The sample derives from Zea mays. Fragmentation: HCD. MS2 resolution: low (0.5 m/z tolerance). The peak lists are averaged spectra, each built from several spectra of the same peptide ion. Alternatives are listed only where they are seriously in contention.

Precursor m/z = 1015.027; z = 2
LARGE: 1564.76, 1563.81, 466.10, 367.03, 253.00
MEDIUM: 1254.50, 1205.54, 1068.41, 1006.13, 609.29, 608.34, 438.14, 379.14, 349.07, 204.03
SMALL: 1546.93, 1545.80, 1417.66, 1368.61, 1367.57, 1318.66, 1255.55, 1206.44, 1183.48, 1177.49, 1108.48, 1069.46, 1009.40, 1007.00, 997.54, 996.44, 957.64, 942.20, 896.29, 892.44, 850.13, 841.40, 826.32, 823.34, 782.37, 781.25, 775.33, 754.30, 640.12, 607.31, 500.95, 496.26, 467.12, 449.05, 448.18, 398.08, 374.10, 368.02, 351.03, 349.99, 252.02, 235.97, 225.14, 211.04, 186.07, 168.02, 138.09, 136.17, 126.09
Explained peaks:
- 367.03: b_3
- 466.10: b_4
- 1563.81: y_16
- 253.00: b_2
- 1564.76: y_16 13C
- 438.14: a_4
- 1068.41: y_11
- 1254.50: y_13
- 1006.13: prec-H2O(2+)
- 349.07: b_3-H2O
- 368.02: b_3 13C
- 782.37: y_16(2+)
- 467.12: b_4 13C
- 1367.57: y_14
- 754.30: y_7
- 841.40: y_8
- 1183.48: y_12
- 1545.80: y_16-H2O
- 448.18: b_4-H2O
- 957.64: y_19(2+)
- 235.97: b_2-NH3
- 1069.46: y_11 13C
- 1255.55: y_13 13C
- 1546.93: y_16-H2O 13C
- 1368.61: y_14 13C
- 496.26: y_4
- 775.33: b_7
- 823.34: y_8-H2O
- 225.14: a_2
Sequence: DHNVPVIADGGISNSGHIVK (high, 99%)
Modifications: none; Chemical formula: C87H141N27O29; Calculated monoisotopic mass: 2028.0389 Da; Bond coverage: 11 of 19; Order taken from the database: P5-V6, G10-I12, N14-G16, H17-K20